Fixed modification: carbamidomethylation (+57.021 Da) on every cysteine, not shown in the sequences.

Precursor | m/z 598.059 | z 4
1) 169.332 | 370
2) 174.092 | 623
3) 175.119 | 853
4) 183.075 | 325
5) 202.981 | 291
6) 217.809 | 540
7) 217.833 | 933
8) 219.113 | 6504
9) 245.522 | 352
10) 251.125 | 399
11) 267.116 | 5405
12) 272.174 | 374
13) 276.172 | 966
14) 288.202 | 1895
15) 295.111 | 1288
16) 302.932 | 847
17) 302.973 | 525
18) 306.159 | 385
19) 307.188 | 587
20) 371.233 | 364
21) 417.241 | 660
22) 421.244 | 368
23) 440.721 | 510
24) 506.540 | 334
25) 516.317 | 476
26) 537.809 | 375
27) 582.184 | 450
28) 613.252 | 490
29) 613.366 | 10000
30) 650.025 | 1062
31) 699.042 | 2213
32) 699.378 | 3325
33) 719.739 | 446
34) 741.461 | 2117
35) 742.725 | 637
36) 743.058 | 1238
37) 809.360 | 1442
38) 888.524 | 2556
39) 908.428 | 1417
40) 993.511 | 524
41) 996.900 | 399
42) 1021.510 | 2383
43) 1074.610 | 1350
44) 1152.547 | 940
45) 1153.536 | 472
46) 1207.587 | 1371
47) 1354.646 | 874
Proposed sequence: YMFFNREDVLWFKPVELR
Conf.: almost certain
Alternative assignments: none
Mods: none | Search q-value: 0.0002
Fragment annotation: 175.119: y1+, 267.116: a2+, 276.172: internal FK, 288.202: y2+, 295.111: b2+, 307.188: y5++, 371.233: y6++, 417.241: y3+, 516.317: y4+, 537.809: y8++, 613.366: y5+, 650.025: y15+++, 699.042: y16+++, 699.378: y16+++ isotope, 741.461: y6+, 742.725: y17+++, 743.058: y17+++ isotope, 888.524: y7+, 1074.610: y8+

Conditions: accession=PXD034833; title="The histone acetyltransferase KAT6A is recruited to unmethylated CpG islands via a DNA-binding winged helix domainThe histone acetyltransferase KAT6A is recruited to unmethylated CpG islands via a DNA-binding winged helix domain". The biological material was derived from Homo sapiens. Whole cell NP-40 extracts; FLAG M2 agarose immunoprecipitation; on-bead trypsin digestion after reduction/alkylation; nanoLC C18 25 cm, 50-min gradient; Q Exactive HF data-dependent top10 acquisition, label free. Conditions of this sample: strain: HEK293; material: cells; extract: FLAG immunoprecipitation. Protein cleavage by trypsin. Fragment spectra were generated by HCD and measured on Q Exactive HF.